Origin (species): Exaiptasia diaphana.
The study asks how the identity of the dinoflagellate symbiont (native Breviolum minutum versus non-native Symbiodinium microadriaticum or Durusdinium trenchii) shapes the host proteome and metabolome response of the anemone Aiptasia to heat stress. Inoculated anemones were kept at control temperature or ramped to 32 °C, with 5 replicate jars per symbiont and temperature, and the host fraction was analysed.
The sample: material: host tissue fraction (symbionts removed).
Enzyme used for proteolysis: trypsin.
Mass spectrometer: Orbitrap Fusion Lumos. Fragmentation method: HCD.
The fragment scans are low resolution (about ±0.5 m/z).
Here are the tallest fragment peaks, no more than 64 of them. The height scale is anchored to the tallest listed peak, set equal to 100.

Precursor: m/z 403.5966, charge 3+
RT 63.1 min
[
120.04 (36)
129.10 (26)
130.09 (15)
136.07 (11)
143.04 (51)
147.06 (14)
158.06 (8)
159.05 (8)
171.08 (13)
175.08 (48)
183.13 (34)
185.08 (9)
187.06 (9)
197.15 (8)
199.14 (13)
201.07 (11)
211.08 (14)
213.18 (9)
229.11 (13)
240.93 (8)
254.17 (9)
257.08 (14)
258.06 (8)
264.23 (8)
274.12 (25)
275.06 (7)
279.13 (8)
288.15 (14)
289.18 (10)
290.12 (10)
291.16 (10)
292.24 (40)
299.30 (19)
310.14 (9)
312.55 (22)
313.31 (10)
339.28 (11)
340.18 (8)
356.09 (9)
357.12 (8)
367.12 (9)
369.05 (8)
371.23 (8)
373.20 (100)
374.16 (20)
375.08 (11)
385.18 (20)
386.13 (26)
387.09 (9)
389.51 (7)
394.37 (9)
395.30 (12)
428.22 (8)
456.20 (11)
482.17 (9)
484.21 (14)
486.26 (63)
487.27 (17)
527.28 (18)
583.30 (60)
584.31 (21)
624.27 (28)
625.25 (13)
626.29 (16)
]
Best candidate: (cam)-LKLDVPIVVR - medium; or LK(cam)LDVPIVVR - very low; or LKLD(cam)VPIVVR - very low
The fragments leave the site open.
Matched peaks under the best match: y(1) = 175.08, y(2) = 274.12, y(3) = 373.20, y(4) = 486.26, y(5) = 583.30, y(5)^2+ = 292.24, b(1) = 171.08, b(4) = 527.28, b(4)^2+ = 264.23, b(5) = 626.29, y(1)-NH3 = 158.06, y(2)-NH3 = 257.08, a(1) = 143.04, y(3) 13C = 374.16, y(4) 13C = 487.27, y(5) 13C = 584.31